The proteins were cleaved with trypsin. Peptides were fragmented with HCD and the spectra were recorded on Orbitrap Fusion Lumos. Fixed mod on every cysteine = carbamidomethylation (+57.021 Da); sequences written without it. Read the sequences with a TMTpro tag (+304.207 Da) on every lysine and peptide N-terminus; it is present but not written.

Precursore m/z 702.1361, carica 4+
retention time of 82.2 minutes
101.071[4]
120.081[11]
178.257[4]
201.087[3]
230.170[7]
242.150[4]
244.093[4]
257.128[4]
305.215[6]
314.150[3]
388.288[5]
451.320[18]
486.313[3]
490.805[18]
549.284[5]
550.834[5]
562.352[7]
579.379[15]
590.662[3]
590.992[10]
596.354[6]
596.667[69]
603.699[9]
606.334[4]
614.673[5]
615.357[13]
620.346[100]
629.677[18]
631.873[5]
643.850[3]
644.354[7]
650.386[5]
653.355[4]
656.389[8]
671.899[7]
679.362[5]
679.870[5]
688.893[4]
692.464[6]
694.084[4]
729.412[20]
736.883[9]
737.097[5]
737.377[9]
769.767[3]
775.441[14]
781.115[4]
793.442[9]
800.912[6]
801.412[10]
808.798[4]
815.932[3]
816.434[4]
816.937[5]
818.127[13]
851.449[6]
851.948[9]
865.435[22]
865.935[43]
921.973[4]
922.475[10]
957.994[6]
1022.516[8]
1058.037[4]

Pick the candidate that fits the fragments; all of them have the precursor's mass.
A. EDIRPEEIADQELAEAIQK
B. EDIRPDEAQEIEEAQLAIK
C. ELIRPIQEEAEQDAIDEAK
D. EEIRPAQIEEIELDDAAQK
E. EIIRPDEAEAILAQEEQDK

Answer: A (EDIRPEEIADQELAEAIQK).

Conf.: 99%
Marked peaks:
865.935 → b12++ isotope
865.435 → b12++
451.320 → y1
579.379 → y2
801.412 → b11++ isotope
922.475 → b13++ isotope
736.883 → b10++
562.352 → y2-NH3
644.354 → b3-H2O
305.215 → cleaved tag
800.912 → b11++
692.464 → y3
679.870 → b9++ isotope
549.284 → b2
679.362 → b9++
921.973 → b13++
101.071 → immonium Q
643.850 → b8++